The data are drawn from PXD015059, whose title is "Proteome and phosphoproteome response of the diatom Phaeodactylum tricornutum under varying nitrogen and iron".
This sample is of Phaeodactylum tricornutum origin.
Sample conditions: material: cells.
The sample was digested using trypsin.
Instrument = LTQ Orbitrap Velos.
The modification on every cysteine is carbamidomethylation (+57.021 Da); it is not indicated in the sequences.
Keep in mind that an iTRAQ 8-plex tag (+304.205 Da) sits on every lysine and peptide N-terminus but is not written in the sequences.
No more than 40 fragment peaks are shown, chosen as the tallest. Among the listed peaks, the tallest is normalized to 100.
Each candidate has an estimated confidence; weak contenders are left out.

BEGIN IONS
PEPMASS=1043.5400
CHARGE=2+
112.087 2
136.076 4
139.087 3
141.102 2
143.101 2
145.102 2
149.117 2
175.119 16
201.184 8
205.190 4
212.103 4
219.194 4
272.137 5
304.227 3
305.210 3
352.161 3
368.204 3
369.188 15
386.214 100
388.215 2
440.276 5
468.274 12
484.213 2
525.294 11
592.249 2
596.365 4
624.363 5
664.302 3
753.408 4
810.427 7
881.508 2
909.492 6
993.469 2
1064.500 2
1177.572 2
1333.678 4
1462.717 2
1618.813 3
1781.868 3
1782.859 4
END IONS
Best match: YGVEGVIASIEYDPNR
Assignment confidence: high, 99%
Not ruled out: n/a
Precursor mass error: -1.5 ppm
Protein match: Large ribosomal subunit protein uL2c (rpl2, A0T0I1)
Position in protein: 72-87
Organism: Phaeodactylum tricornutum
Peak identities: {"y3": 386.214, "y1": 175.119, "y3-NH3": 369.188, "b1": 468.274, "b2": 525.294, "b5": 810.427, "b6": 909.492, "a1": 440.276, "y2-NH3": 272.137, "b3": 624.363, "y12": 1333.678, "a3": 596.365, "int PN": 212.103, "imm Y": 136.076, "b4": 753.408, "y5": 664.302, "y15": 1618.813, "intact tag": 305.210, "y3-H2O": 368.204, "a6": 881.508, "y9": 1064.500, "y4-NH3": 484.213, "y10": 1177.572, "y8": 993.469, "y13": 1462.717, "imm R-NH3": 112.087}